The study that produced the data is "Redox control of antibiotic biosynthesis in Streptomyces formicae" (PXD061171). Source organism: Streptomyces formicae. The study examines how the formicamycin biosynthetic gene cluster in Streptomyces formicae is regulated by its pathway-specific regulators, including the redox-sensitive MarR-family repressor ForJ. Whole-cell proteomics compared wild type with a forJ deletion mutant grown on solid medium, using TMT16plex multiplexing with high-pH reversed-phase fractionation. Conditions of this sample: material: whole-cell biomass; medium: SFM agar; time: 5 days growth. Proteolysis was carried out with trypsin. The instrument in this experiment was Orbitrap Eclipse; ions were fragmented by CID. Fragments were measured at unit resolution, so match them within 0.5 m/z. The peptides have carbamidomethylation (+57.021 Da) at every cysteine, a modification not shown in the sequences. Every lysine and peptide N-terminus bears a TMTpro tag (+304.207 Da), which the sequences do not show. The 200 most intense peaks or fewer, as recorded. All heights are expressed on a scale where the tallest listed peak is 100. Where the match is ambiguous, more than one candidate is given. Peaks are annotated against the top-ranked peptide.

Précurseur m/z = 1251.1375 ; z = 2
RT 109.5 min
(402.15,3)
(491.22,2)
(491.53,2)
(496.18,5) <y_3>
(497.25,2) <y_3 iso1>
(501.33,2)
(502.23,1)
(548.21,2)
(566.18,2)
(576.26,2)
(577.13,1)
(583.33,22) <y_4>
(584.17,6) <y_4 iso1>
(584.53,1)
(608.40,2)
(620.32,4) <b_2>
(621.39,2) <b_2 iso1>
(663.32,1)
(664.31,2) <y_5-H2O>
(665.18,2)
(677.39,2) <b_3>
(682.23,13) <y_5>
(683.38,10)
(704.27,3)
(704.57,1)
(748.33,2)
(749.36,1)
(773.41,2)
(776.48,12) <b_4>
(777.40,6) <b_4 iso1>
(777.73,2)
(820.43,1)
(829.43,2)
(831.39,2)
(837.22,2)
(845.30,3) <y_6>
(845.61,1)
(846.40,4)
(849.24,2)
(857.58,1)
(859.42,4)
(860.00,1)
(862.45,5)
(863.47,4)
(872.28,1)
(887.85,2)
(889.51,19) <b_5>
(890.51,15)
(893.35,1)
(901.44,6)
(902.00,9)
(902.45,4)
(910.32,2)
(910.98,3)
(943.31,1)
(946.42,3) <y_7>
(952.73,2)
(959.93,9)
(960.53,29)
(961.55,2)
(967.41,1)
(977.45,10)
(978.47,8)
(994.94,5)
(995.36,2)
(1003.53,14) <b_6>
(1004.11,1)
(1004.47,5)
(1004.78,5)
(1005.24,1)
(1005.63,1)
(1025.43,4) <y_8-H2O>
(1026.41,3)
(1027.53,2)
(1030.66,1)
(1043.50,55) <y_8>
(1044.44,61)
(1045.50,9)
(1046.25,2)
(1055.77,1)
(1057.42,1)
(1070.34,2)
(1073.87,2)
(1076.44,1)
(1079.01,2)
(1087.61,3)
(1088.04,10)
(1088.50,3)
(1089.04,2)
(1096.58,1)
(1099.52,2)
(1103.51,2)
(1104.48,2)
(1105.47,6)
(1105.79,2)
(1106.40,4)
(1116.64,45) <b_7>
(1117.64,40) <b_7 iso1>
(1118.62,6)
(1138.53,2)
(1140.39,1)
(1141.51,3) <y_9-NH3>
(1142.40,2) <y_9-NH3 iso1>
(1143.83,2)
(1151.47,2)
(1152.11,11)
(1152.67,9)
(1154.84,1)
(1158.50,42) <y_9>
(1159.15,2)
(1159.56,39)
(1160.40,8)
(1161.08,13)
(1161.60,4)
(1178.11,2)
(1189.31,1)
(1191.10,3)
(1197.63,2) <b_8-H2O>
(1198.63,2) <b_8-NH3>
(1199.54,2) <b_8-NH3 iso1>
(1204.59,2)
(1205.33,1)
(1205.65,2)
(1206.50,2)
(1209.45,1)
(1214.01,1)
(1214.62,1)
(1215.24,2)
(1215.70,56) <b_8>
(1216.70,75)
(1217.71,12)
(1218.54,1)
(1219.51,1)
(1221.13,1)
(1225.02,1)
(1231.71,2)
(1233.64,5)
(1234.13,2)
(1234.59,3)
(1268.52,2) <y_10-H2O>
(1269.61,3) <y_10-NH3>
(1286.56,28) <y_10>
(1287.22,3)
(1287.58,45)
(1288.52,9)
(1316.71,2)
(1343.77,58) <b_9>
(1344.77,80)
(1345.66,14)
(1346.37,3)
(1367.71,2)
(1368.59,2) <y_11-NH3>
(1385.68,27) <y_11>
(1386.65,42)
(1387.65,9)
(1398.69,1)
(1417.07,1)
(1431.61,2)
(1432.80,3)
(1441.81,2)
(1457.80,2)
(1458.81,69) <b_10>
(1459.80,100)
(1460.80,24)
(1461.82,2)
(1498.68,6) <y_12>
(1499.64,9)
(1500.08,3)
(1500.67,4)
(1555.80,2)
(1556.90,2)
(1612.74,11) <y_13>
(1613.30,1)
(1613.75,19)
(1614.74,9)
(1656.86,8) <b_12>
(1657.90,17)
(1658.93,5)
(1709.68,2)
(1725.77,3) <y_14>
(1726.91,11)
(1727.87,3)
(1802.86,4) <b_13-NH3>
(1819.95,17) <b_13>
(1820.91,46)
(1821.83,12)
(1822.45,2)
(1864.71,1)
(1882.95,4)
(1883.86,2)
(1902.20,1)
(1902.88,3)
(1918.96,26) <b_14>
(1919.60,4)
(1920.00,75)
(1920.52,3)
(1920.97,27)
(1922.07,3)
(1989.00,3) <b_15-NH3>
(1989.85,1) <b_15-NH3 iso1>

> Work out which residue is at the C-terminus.
Tyrosine, written Y.

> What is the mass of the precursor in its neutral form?
The calculation (m/z − 1.00728) × 2 returns 2500.260 Da.

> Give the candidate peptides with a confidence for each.
1. WEGVLNLVQDPTYVSWQY | 0.99

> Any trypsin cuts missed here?
Zero missed sites.

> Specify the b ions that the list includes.
b2, b3, b4, b5, b6, b7, b8, b9, b10, b12, b13 and b14.